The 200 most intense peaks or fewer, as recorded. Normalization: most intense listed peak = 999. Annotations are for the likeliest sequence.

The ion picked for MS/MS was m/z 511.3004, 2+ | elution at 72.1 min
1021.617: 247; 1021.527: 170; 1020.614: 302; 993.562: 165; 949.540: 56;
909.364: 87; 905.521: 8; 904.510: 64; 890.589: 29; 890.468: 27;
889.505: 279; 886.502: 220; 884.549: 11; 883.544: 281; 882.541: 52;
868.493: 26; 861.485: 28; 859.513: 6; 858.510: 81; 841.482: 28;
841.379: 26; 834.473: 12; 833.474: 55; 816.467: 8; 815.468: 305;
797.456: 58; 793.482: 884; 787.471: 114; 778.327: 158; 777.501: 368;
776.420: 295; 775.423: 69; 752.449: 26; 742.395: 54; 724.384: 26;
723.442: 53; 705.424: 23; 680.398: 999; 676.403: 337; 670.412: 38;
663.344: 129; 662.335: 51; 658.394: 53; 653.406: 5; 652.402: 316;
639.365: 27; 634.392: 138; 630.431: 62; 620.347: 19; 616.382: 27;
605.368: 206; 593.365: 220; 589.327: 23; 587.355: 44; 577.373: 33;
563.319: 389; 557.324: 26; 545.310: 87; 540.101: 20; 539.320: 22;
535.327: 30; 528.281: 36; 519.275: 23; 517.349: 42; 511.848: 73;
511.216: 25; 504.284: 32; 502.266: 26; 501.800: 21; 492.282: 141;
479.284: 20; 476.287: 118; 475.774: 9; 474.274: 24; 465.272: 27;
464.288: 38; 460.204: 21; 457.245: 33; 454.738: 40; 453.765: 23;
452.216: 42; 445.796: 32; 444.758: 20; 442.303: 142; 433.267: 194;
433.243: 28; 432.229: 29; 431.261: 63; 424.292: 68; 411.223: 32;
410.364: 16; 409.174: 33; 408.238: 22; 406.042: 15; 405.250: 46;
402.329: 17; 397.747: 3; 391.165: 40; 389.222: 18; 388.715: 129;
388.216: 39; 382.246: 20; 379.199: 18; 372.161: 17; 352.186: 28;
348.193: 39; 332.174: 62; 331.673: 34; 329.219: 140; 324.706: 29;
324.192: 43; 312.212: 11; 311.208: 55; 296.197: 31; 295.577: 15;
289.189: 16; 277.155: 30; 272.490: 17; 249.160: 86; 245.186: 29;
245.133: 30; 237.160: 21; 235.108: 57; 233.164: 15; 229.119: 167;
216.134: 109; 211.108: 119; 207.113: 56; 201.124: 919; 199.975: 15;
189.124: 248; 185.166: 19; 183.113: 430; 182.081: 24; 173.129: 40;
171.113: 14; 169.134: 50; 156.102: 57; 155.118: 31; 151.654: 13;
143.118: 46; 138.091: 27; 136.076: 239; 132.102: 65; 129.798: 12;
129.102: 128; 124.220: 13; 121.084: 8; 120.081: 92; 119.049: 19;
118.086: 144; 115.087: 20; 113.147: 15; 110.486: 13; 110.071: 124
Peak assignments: 118.086 (y(1)+), 136.076 (imm. Y), 171.113 (y(2)-H2O+), 189.124 (y(2)+), 201.124 (a(2)+), 211.108 (b(2)-H2O+), 229.119 (b(2)+), 311.208 (internal-ISK-H2O), 312.212 (internal-ISK-H2O isotope), 324.192 (b(3)-H2O+), 329.219 (internal-ISK), 348.193 (internal-LYA), 352.186 (y(3)+), 405.250 (internal-KLY), 408.238 (b(7)-H2O++), 411.223 (b(4)-H2O+), 442.303 (internal-ISKL), 465.272 (y(4)+), 476.287 (internal-KLYA), 492.282 (internal-SKLY), 539.320 (b(5)-H2O+), 557.324 (b(5)+), 593.365 (y(5)+), 652.402 (b(6)-H2O+), 653.406 (b(6)-H2O+ isotope), 670.412 (b(6)+), 680.398 (y(6)+), 793.482 (y(7)+), 815.468 (b(7)-H2O+), 816.467 (b(7)-H2O+ isotope), 833.474 (b(7)+), 834.473 (b(7)+ isotope), 886.502 (b(8)-H2O+), 904.510 (b(8)+), 905.521 (b(8)+ isotope)
Best match: EVISKLYAV
Match confidence: 99%
Modified residues: none
Monoisotopic mass: 1020.5855 Da
Share of listed intensity explained: 42%
Cleavages seen: 7 of 8
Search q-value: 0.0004
Protein match: T-complex protein 1 subunit theta (CCT8, P50990)
Precursor neutral mass: 1020.586 Da

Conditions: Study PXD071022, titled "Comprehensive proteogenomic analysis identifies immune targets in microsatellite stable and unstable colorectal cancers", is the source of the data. The sample was prepared from Homo sapiens. Experimental condition: material: primary tumor tissue (colon); clinical group: colorectal adenocarcinoma; extract: HLA class I peptides (W6/32 immunoprecipitation). Which protease was used? None; the peptides were measured undigested. MS instrument: Orbitrap Ascend.